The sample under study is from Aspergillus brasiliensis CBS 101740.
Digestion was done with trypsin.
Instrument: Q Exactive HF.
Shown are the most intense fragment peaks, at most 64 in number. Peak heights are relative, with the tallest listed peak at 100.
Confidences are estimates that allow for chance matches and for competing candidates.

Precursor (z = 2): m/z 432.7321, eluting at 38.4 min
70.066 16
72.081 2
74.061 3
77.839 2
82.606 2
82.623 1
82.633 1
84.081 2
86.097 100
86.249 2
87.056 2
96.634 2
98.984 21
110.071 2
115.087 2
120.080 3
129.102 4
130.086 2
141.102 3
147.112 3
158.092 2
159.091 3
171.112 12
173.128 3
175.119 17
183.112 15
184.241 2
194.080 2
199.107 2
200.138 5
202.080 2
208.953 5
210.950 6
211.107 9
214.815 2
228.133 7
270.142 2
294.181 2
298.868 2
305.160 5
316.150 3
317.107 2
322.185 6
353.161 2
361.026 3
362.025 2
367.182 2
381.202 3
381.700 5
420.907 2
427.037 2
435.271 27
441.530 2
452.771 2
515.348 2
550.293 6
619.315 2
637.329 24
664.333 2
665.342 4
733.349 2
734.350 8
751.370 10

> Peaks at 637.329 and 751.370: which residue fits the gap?
The match is asparagine (N): gap 114.041, residue mass 114.043.

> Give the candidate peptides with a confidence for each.
LNSDLFR
Assignment confidence: 0.99

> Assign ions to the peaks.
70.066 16 ?
72.081 2 ?
74.061 3 ?
77.839 2 ?
82.606 2 ?
82.623 1 ?
82.633 1 ?
84.081 2 ?
86.097 100 imm. L/I
86.249 2 ?
87.056 2 imm. N
96.634 2 ?
98.984 21 ?
110.071 2 ?
115.087 2 ?
120.080 3 imm. F
129.102 4 ?
130.086 2 ?
141.102 3 ?
147.112 3 ?
158.092 2 y1-NH3+
159.091 3 ?
171.112 12 ?
173.128 3 ?
175.119 17 y1+
183.112 15 ?
184.241 2 ?
194.080 2 ?
199.107 2 ?
200.138 5 a2+
202.080 2 internal NS
208.953 5 ?
210.950 6 ?
211.107 9 b2-NH3+
214.815 2 ?
228.133 7 b2+
270.142 2 ?
294.181 2 ?
298.868 2 ?
305.160 5 y2-NH3+
316.150 3 internal SDL
317.107 2 internal NSD
322.185 6 y2+
353.161 2 ?
361.026 3 ?
362.025 2 ?
367.182 2 y6-H2O++
381.202 3 ?
381.700 5 ?
420.907 2 ?
427.037 2 ?
435.271 27 y3+
441.530 2 ?
452.771 2 ?
515.348 2 ?
550.293 6 y4+
619.315 2 y5-H2O+
637.329 24 y5+
664.333 2 ?
665.342 4 ?
733.349 2 y6-H2O+
734.350 8 y6-NH3+
751.370 10 y6+

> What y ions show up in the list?
y1, y2, y3, y4, y5 and y6.